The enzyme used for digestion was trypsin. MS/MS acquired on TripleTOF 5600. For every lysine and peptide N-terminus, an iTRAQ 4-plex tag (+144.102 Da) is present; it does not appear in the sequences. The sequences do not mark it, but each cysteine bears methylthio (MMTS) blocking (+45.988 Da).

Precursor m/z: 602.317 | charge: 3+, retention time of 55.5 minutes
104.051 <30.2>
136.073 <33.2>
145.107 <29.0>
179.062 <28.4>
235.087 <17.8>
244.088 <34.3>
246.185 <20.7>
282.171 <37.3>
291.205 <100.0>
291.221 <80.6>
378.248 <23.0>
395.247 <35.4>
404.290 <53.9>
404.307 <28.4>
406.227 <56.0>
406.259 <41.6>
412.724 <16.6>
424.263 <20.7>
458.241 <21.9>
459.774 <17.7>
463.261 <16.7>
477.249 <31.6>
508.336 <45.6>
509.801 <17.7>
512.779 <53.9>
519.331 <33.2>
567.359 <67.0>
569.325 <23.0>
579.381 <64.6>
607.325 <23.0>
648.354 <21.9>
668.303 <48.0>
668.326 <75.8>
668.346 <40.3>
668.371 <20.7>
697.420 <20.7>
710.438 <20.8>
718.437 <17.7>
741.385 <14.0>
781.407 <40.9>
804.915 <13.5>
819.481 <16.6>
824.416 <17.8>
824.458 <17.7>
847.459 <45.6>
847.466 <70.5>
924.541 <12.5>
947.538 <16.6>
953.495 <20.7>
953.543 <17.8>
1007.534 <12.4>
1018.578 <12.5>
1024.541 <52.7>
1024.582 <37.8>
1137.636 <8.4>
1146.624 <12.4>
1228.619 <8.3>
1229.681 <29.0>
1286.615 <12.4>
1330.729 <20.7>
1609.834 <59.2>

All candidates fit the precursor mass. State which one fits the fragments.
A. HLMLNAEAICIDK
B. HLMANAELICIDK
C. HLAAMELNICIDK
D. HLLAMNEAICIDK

Result: D, HLLAMNEAICIDK. Number of matched b and y ions: 14 for A, 10 for B, 11 for C and 16 for D.

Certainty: firm
What each peak is: 291.221 is y1, 519.331 is y3, 668.326 is y4, 781.407 is y5, 282.171 is b1, 395.247 is b2, 508.336 is b3, 579.381 is b4, 824.458 is b6, 412.724 is b6 2+, 953.495 is b7, 477.249 is b7 2+, 1024.541 is b8, 512.779 is b8 2+, 1137.636 is b9, 1286.615 is b10, 104.051 is Imm-M